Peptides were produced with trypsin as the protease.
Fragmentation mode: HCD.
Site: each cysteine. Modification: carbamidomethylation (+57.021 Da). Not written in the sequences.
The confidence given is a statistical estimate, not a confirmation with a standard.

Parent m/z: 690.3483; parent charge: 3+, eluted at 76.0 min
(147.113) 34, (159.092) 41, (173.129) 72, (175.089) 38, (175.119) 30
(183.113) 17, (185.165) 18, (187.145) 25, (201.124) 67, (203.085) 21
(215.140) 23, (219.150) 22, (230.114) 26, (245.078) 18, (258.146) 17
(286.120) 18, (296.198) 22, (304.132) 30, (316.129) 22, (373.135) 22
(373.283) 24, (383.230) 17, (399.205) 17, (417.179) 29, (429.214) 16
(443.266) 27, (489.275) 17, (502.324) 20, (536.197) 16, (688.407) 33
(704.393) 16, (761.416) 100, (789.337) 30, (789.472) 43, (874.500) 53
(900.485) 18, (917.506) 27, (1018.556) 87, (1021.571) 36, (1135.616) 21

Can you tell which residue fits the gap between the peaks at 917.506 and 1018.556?
The interval measures 101.050 and matches threonine (T), residue mass 101.048.

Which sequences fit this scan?
- MATIDEQYVTQTWELLK, probability 99%

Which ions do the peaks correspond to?
ion	m/z
y1	147.113
y3	373.283
y3^2+	187.145
y4	502.324
y5	688.407
y7	917.506
y8	1018.556
b2	203.085
b3	304.132
b7	789.337
y7-NH3	900.485
b3-H2O	286.120
b4-H2O	399.205
a2	175.089
DEQ internal	373.135
TWE internal	417.179
WEL internal	429.214
DEQY internal	536.197
immonium W	159.092

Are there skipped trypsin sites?
None.

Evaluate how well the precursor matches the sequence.
Referenced to the computed m/z of 690.3468, the error is +2.1 ppm.